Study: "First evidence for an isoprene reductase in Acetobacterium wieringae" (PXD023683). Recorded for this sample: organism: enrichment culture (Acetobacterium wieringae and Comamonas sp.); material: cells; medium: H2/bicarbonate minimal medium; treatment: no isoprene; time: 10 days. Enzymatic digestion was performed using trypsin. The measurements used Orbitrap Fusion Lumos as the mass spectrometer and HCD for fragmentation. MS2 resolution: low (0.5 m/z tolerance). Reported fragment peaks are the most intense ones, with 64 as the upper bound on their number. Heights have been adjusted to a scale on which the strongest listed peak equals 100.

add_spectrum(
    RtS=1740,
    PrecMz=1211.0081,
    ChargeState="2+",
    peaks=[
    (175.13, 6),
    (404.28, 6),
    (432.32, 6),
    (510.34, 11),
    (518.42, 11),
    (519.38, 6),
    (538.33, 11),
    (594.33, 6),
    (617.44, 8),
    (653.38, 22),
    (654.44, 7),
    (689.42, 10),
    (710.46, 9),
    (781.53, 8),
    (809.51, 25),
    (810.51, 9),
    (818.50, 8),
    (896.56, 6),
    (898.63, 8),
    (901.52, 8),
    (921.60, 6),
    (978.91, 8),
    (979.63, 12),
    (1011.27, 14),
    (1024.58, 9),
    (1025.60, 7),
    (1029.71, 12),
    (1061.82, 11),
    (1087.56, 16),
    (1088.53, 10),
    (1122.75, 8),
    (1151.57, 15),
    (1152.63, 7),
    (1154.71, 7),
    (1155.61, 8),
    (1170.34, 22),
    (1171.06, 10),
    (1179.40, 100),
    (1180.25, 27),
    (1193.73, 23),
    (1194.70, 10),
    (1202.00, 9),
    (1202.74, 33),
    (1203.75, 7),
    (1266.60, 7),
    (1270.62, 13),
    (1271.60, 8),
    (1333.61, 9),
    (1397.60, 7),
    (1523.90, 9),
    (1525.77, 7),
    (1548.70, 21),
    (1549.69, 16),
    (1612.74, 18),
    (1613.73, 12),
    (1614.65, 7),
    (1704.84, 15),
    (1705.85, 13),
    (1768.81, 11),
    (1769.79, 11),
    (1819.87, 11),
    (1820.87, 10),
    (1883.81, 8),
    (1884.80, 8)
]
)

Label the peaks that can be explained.
175.13 → y1 +R
432.32 → y3 +QE
689.42 → y5 +QE
818.50 → y6 +E
1151.57 → y8 +WM[Oxidation]
1266.60 → y9 +D
1397.60 → y10 +M
1525.77 → y11 +Q
1612.74 → y12 +S
1768.81 → y14 +GV
1883.81 → y15 +D
1011.27 → y16 2+ +H
1061.82 → y17 2+ +T
1154.71 → y19 2+ +GE
538.33 → b5
653.38 → b6 +D
710.46 → b7 +G
809.51 → b8 +V
896.56 → b9 +S
1024.58 → b10 +Q
1155.61 → b11 +M
1270.62 → b12 +D
510.34 → a5
781.53 → a8
1202.00 → parent-H2O 2+
654.44 → b6 isotope
810.51 → b8 isotope
1025.60 → b10 isotope
1152.63 → y8 isotope
1271.60 → b12 isotope
1613.73 → y12 isotope
1769.79 → y14 isotope
1884.80 → y15 isotope

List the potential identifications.
1. IGETHDGVSQMDWM[Oxidation]EQEQER (confidence 0.98)